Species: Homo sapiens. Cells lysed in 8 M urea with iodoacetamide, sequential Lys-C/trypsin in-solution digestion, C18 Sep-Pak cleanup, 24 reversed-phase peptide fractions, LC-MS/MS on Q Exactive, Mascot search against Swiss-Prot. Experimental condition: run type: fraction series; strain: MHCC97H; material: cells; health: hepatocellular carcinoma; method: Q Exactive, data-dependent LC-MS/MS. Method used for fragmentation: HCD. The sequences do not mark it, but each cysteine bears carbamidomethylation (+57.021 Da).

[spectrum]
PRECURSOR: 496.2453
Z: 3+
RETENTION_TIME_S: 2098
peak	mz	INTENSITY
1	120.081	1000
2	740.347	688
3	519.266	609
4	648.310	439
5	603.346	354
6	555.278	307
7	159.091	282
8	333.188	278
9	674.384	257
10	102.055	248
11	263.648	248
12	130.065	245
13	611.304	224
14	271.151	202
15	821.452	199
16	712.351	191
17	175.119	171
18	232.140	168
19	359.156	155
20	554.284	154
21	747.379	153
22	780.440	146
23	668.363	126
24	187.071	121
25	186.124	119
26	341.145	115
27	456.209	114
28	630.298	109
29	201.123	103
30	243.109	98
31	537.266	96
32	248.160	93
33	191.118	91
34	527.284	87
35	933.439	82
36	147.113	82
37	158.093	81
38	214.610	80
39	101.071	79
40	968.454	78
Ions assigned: {"175.119": "y1", "232.140": "y2", "333.188": "y3", "519.266": "y4", "648.310": "y5", "747.379": "y6", "933.439": "y8", "271.151": "b2", "554.284": "b4", "611.304": "b5", "740.347": "b6", "968.454": "b8", "158.093": "y1-NH3", "630.298": "y5-H2O", "712.351": "a6", "187.071": "GE internal", "102.055": "immonium E", "159.091": "immonium W"}
Possible peptides: {"RNPWGEVEWTGR": 0.99}
Chemical formula: C66H95N21O19; Calculated mass: 1485.7113 Da; Share of listed intensity explained: 50%; Backbone bonds with an ion: 9 of 11; From protein: Calpain-2 catalytic subunit (CAPN2, P17655); Neutral mass: 1485.714 Da